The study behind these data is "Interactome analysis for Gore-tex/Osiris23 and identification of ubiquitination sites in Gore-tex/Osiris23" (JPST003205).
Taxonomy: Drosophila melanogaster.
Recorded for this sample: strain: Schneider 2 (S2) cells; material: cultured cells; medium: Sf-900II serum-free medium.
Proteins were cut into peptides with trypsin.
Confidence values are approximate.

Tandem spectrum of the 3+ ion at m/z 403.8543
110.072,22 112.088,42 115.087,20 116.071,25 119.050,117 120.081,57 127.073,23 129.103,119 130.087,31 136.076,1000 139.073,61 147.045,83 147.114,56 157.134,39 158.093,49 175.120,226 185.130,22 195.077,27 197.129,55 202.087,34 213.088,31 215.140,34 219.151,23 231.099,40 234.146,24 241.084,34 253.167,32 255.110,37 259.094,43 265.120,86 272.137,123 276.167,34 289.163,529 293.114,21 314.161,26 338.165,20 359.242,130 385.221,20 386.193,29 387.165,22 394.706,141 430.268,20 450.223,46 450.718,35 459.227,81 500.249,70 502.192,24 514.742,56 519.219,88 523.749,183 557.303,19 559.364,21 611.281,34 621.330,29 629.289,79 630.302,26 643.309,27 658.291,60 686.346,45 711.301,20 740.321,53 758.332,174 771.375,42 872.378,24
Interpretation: YEELRDDNR, very high
Calculated mass: 1208.5422 Da; Precursor error: -0.9 ppm; Explained intensity: 64%; Residues whose order the peaks leave open: none
Peak annotations: 112.088 imm(R-NH3), 136.076 imm(Y), 158.093 y1-NH3, 175.120 y1, 231.099 EE-CO internal, 241.084 EE-H2O internal, 259.094 EE internal, 265.120 a2, 272.137 y2-NH3, 289.163 y2, 293.114 b2, 338.165 y5++, 385.221 LRD internal, 386.193 y6-NH3++, 387.165 y3-NH3, 394.706 y6++, 450.223 y7-H2O++, 450.718 y7-NH3++, 459.227 y7++, 500.249 LRDD internal, 502.192 y4-NH3, 514.742 y8-H2O++, 519.219 y4, 523.749 y8++, 658.291 y5-NH3, 771.375 y6-NH3